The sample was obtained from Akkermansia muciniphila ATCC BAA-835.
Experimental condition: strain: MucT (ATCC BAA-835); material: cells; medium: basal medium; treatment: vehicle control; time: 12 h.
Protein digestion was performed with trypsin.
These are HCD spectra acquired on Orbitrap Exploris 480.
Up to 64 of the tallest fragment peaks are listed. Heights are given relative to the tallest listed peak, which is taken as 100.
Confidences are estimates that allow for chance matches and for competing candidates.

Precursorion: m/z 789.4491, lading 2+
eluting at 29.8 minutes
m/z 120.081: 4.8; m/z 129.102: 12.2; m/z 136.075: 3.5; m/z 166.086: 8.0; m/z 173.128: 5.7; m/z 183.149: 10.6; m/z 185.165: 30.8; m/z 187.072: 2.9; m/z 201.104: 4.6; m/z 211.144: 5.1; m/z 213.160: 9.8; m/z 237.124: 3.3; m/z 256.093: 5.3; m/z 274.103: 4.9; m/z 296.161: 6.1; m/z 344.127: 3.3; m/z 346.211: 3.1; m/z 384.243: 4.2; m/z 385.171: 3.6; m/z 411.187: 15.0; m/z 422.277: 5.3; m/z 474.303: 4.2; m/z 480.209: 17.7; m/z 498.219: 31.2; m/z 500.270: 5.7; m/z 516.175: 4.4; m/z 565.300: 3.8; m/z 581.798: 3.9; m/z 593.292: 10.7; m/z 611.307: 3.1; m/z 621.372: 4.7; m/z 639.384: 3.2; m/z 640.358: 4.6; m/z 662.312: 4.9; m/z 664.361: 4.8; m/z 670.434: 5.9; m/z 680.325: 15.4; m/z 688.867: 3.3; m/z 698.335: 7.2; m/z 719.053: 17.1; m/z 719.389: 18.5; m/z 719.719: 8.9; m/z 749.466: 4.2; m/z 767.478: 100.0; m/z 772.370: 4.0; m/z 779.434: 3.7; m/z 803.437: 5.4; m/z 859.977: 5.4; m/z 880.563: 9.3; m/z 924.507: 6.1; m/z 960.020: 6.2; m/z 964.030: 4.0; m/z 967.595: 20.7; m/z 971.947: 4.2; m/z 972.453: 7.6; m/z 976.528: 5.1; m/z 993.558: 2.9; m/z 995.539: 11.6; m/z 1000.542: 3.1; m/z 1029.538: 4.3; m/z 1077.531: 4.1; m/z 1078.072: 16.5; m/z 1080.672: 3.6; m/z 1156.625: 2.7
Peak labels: y4 (346.211); y5 +K (474.303); y7 +PV (670.434); y8 +P (767.478); y8^2 (384.243); y9 +I (880.563); y10 +S (967.595); y11 +L (1080.672); b3 +[-17.0265]-QIA (296.161); b4 +D (411.187); b5 +S (498.219); b6 +L (611.307); b7 +S (698.335); y1-H2O (129.102); b5-H2O (480.209); b6-H2O (593.292); b7-H2O (680.325); IP-CO internal (183.149); AD internal (187.072); IP internal (211.144); ADS-H2O internal (256.093); ADS internal (274.103); PPVK internal (422.277)
What it could be:
  [-17.0265]-QIADSLSIPPVKAGAK: 99%
PTMs: cyclisation to pyroglutamate on the N-terminus; Elemental formula: C71H120N18O22; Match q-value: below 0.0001; Protein: Beta-hexosaminidase Amuc_2136 (Amuc_2136, B2UPR7); Protein's organism: Akkermansia muciniphila; Precursor neutral mass: 1576.884 Da; Order taken from the database: Q1-A3, P10-V11, A13-K16